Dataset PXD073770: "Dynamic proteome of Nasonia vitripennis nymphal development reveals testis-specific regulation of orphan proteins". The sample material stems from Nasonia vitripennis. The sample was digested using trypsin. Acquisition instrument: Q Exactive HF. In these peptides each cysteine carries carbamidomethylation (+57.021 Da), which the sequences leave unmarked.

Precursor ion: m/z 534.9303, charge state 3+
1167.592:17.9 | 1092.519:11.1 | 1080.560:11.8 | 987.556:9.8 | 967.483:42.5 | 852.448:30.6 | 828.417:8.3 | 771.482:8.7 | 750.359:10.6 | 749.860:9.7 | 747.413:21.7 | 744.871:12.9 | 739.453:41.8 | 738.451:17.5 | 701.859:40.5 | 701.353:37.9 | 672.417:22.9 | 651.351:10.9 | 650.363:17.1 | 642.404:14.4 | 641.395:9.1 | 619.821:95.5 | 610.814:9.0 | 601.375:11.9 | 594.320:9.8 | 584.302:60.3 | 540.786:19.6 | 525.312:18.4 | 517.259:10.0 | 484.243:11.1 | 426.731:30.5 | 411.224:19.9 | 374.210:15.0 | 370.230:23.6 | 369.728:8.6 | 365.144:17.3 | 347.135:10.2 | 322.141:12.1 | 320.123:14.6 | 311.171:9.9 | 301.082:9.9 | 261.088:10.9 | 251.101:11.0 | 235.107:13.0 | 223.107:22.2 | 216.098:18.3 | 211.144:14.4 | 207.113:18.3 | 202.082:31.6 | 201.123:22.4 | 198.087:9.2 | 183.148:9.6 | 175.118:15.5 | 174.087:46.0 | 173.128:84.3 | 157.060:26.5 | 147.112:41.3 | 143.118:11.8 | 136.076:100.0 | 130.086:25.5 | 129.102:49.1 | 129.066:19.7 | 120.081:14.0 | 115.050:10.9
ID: NSYASIDGIRDTYK
Conf.: very strong
Next best: -
Modifications: none | Molecular formula: C69H107N19O25 | Bond coverage: 9 of 13 | Protein's organism: Nasonia vitripennis | Order not fixed by the main ion series: G8-D11, T12-Y13
Ion assignments: {"y1-18": 129.10, "y1-17": 130.09, "immonium Y": 136.08, "y1": 147.11, "a2": 174.09, "b2": 202.08, "int. YA-28": 207.11, "int. SY-28": 223.11, "int. YA": 235.11, "int. SY": 251.10, "int. SYA": 322.14, "b3-18": 347.14, "b3": 365.14, "y3": 411.22, "y7^2": 426.73, "y8^2": 484.24, "y9^2": 540.79, "y10^2": 584.30, "y11-18^2": 610.81, "y11^2": 619.82, "y12^2": 701.35, "y12^2 13C": 701.86, "y13^2": 744.87, "y7": 852.45, "y8": 967.48, "y9": 1080.56, "y10": 1167.59}
Likely also present: SLTNAESEVAALNRK [z=3] - b2 201.12, y5 601.38, y6 672.42, y7 771.48, y9 987.56